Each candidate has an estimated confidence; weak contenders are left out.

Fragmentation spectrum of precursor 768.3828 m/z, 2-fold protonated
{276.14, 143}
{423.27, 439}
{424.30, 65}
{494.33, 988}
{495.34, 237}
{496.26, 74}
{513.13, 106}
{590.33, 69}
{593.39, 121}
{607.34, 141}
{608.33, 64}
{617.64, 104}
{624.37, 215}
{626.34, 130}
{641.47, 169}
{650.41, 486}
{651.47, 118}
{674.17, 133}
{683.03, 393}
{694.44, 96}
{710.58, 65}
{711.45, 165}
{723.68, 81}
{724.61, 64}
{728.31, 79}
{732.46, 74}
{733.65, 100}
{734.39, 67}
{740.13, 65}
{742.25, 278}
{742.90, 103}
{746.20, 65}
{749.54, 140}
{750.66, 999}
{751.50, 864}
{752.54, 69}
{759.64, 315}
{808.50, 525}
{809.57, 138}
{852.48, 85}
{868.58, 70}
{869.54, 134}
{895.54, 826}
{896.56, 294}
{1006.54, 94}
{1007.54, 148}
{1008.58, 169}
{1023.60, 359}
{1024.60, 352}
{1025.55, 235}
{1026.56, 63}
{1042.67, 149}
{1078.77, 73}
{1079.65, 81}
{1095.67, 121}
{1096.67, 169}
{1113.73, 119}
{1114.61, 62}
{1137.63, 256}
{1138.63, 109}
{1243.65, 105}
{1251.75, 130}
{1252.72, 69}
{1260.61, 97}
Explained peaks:
276.14	y2
423.27	y3
424.30	y3 13C
494.33	y4
593.39	y5
624.37	b6-NH3
626.34	y12^2+
641.47	b6
650.41	y6
651.47	y6 13C
683.03	y13^2+
711.45	b7-NH3
728.31	b7
734.39	y7-NH3
740.13	y14^2+
751.50	y7
752.54	y7 13C
759.64	prec-H2O^2+
808.50	y8
809.57	y8 13C
868.58	b9-H2O
895.54	y9
896.56	y9 13C
1006.54	y10-NH3
1023.60	y10
1042.67	b11
1095.67	b12-H2O
1113.73	b12
1114.61	b12 13C
1137.63	y11
1138.63	y11 13C
1243.65	b13-NH3
1251.75	y12
1252.72	y12 13C
1260.61	b13
Candidates, best first:
  GNLNNQSGTGVAFTR	almost certain, 99%
Mods: none
Molecular formula: C63H102N22O23
Calculated mass: 1534.7488 Da
Error: +1.5 ppm
Matched intensity: 65%
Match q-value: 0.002
Measured neutral mass: 1534.751 Da
Peptide ends: one end was not made by the enzyme

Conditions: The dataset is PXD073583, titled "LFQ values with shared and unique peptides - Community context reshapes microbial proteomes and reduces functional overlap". Sample details: medium: YCFA medium. enzyme=trypsin. Fragmentation used: CID. Fragments were measured at unit resolution, so match them within 0.5 m/z.